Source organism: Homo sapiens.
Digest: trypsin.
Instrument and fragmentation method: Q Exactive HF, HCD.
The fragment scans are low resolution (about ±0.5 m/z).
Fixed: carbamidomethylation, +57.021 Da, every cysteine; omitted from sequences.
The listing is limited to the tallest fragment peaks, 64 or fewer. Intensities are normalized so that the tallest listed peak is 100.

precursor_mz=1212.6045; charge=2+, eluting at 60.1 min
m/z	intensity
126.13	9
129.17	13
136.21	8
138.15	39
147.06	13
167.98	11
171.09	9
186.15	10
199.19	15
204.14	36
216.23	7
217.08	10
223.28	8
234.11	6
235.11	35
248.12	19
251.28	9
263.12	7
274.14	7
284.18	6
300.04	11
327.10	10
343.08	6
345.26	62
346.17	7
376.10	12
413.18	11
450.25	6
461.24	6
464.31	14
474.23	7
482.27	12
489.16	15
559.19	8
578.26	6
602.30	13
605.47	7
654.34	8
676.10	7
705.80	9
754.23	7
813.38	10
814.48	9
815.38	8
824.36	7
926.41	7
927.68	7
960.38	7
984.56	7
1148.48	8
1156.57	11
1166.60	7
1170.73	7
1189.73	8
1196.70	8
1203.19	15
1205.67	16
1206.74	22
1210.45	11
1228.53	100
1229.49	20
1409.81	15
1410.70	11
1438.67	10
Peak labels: 147.06 [y1], 248.12 [y2], 345.26 [y3], 482.27 [y4], 1196.70 [y10], 984.56 [b8], 1228.53 [b10], 1438.67 [b12], 129.17 [y1-H2O], 327.10 [y3-H2O], 464.31 [y4-H2O], 300.04 [b3-H2O], 413.18 [b4-H2O], 1210.45 [b10-H2O], 136.21 [immonium Y], 1229.49 [b10+i]
Likeliest peptide: ETSIFSYREDPIVYEIHPTK, 0.90
Molecular formula: C111H166N26O35
Error: -2.7 ppm
Intensity explained: 39%
Cleavages seen: 7 of 19
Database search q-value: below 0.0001
Source protein: Hepatocyte growth factor receptor (MET, P08581)
Location: 732-751
Species: Homo sapiens
Stretches of unproven order: E1-R8, E9-D10, P11-I12, V13-I16